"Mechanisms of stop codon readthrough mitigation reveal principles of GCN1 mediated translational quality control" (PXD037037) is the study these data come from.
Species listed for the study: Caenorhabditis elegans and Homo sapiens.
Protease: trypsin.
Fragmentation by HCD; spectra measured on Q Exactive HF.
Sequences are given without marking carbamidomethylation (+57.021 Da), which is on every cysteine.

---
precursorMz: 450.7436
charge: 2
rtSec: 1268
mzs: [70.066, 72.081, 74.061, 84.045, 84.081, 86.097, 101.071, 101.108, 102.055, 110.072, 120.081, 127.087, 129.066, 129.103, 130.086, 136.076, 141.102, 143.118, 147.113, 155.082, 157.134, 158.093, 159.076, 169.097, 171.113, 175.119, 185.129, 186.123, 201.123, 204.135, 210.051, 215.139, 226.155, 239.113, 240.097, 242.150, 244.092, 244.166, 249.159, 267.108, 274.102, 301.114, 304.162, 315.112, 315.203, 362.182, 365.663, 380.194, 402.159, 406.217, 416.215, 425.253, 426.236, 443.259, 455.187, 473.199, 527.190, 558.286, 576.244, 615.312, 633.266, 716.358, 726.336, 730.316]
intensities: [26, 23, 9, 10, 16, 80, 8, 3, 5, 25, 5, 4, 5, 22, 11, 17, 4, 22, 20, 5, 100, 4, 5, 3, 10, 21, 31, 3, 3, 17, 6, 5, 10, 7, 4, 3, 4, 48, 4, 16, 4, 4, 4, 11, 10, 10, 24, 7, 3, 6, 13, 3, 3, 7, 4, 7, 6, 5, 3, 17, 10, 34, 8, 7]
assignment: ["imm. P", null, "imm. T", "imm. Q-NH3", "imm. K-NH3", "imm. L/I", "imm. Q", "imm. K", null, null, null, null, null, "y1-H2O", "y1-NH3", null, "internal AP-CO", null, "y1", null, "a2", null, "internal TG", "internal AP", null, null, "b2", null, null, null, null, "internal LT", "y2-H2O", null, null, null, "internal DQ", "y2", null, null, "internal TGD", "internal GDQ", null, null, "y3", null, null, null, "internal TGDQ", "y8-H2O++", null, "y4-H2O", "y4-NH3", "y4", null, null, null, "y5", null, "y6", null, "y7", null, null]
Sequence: ALTGDQAPK - 99%
Mods: none; Elemental formula: C38H65N11O14; Matched intensity: 61%; Taxon: Caenorhabditis elegans; Observed mass: 899.473 Da; Order not shown by the fragments: A1-L2